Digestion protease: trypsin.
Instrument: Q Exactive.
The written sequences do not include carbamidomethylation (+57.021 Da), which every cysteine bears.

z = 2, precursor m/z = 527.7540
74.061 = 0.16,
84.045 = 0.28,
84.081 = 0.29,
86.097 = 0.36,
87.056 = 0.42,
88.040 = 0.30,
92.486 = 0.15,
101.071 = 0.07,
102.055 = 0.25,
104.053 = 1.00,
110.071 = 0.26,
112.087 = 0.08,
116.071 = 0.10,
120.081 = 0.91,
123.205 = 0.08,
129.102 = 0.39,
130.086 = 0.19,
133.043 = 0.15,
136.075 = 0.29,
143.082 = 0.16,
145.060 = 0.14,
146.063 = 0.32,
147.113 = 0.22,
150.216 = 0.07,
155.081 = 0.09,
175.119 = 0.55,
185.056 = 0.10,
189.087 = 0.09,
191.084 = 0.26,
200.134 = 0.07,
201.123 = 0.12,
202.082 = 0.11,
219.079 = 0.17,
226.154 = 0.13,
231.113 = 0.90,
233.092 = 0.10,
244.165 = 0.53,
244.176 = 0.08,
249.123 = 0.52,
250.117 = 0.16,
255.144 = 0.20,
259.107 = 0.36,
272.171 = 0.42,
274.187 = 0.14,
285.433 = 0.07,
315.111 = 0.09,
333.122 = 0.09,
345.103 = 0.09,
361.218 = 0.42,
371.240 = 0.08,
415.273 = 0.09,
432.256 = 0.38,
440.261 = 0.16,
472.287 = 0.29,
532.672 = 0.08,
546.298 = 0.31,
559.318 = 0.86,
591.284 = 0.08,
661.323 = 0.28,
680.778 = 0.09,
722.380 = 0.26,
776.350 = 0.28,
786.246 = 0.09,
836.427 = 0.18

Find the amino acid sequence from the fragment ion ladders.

The precursor sits at m/z 527.7540 with charge 2+, so the neutral mass is 1053.493 Da.

With water plus a proton (19.018) as the starting point, the y ladder from the C-terminus reads:
y1 175.119: +156.101 = R
y2 272.171: +97.052 = P
y3 371.240: +99.069 = V
y4 472.287: +101.047 = T
y5 559.318: +87.031 = S
y6 722.380: +163.062 = Y
y7 836.427: +114.047 = N
From the final y ion to the full peptide (MH+): 218.07 = a gap that could be A + M(+15.99), or M + S

b series from the N-terminal end, starting value H+ (1.007):
b2 219.079: +218.072 = a gap that could be A + M(+15.99), or M + S
b3 333.122: +114.043 = N

The steps fix <218.072>NYSTVPR, where a mass stands for residues that they leave open.

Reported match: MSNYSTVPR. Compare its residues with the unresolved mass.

MS accounts for the 218.072 gap (calc. 218.073).
Peptide mass: 1053.491 Da (calculated).

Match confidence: 99%
Labelled peaks:
imm(M) 104.053
y5 559.318
y1 175.119
imm(N) 87.056
y2 272.171
y4 472.287
imm(Y) 136.075
a2 191.084
y6 722.380
y2-NH3 255.144
y7 836.427
b2 219.079
imm(T) 74.061
b3-H2O 315.111
b3 333.122
y3 371.240
imm(R-NH3) 112.087